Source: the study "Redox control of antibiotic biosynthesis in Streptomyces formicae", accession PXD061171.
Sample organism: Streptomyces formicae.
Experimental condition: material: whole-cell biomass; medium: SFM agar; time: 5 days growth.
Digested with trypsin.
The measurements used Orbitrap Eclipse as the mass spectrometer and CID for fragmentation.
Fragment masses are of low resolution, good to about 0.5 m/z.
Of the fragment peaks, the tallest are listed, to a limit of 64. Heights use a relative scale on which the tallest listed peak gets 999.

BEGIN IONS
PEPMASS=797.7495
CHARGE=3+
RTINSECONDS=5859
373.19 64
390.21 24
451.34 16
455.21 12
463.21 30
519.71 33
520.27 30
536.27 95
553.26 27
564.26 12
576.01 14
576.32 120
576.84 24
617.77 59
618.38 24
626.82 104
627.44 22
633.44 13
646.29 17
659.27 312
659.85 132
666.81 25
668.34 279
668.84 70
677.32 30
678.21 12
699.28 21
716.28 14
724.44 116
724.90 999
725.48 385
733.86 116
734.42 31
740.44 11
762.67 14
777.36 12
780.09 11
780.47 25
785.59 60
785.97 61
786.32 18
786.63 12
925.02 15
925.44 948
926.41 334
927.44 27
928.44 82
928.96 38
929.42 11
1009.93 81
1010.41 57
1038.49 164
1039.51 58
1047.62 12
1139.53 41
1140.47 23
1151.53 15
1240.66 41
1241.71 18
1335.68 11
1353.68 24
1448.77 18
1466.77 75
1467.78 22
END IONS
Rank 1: (tmtpro)-GSALFEEITTLPEYYPTR (prob. 99%)
PTMs: a TMTpro tag on the N-terminus; Chemical formula: C104[13C]7H168N22[15N]2O34; Mass error: -2.7 ppm; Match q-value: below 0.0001; Protein match: Histidine N-alpha-methyltransferase (egtD, A0A291QLZ0); Protein positions: 44-61; Taxon: Streptomyces formicae; Order not shown by the fragments: G1-A3, L4-F5, E6-I8, T10-L11, P12-E13, P16-R18
Explained peaks:
* 373.19 = y3
* 536.27 = y4
* 699.28 = y5
* 925.44 = y7
* 463.21 = y7²⁺
* 1139.53 = y9
* 1240.66 = y10
* 520.27 = b3
* 780.47 = b5
* 576.32 = b8²⁺
* 626.82 = b9²⁺
* 1466.77 = b11
* 733.86 = b11²⁺
* 928.44 = b14²⁺
* 1009.93 = b15²⁺
* 617.77 = b9-H2O²⁺
* 724.90 = b11-H2O²⁺
* 668.34 = b10-H2O²⁺ or y11-H2O²⁺
* 1038.49 = y8 or b7
* 926.41 = y7+i
* 1140.47 = y9+i
* 1241.71 = y10+i
* 1467.78 = b11+i